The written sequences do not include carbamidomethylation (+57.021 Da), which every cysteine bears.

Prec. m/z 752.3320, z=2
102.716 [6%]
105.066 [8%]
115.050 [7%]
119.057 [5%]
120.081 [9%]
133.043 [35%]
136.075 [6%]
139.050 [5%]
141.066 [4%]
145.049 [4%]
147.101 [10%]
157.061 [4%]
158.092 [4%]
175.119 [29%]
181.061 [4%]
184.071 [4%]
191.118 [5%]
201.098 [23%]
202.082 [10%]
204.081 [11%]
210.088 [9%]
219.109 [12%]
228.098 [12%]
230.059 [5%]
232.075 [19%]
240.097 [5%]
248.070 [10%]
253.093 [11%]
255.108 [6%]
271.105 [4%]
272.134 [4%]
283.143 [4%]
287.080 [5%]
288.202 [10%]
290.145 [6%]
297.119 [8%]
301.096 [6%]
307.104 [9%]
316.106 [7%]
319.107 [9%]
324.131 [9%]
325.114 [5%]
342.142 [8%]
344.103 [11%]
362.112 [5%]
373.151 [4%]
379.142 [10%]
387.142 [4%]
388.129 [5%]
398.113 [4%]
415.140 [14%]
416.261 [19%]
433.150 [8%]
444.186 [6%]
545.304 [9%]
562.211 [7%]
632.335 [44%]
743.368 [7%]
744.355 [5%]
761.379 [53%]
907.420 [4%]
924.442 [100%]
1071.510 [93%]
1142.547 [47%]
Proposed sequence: GGSCAFYESEQLR 99%
Mods: only the fixed ones | Precursor mass error: +2.3 ppm | Bonds covered: 11 of 12 | From protein: PF6 protein (CHLRE_10g434400v5, Q9ATK5) | Location: 1460-1472 | Order taken from the database: none
Annotation:
102.716 [6%] [?]
105.066 [8%] [?]
115.050 [7%] [b2]
119.057 [5%] [?]
120.081 [9%] [immonium F]
133.043 [35%] [immonium C(cam)]
136.075 [6%] [immonium Y]
139.050 [5%] [?]
141.066 [4%] [?]
145.049 [4%] [?]
147.101 [10%] [?]
157.061 [4%] [?]
158.092 [4%] [y1-NH3]
175.119 [29%] [y1]
181.061 [4%] [?]
184.071 [4%] [b3-H2O]
191.118 [5%] [?]
201.098 [23%] [?]
202.082 [10%] [b3]
204.081 [11%] [internal-CA-CO]
210.088 [9%] [?]
219.109 [12%] [?]
228.098 [12%] [?]
230.059 [5%] [internal-SC-H2O]
232.075 [19%] [internal-CA]
240.097 [5%] [?]
248.070 [10%] [internal-SC]
253.093 [11%] [?]
255.108 [6%] [?]
271.105 [4%] [?]
272.134 [4%] [?]
283.143 [4%] [?]
287.080 [5%] [?]
288.202 [10%] [y2]
290.145 [6%] [?]
297.119 [8%] [?]
301.096 [6%] [internal-SCA-H2O]
307.104 [9%] [?]
316.106 [7%] [?]
319.107 [9%] [internal-SCA]
324.131 [9%] [?]
325.114 [5%] [?]
342.142 [8%] [?]
344.103 [11%] [b4-H2O]
362.112 [5%] [b4]
373.151 [4%] [?]
379.142 [10%] [internal-CAF]
387.142 [4%] [?]
388.129 [5%] [?]
398.113 [4%] [?]
415.140 [14%] [b5-H2O]
416.261 [19%] [y3]
433.150 [8%] [b5]
444.186 [6%] [?]
545.304 [9%] [y4]
562.211 [7%] [b6-H2O]
632.335 [44%] [y5]
743.368 [7%] [y6-H2O]
744.355 [5%] [y6-NH3]
761.379 [53%] [y6]
907.420 [4%] [y7-NH3]
924.442 [100%] [y7]
1071.510 [93%] [y8]
1142.547 [47%] [y9]

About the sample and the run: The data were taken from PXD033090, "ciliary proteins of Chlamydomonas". Source species: Chlamydomonas reinhardtii. Conditions of this sample: strain: 21gr (CC-1690, mt+); genotype: wild type; material: cilia. Protease: trypsin. Note that the data were acquired on Q Exactive HF with HCD fragmentation.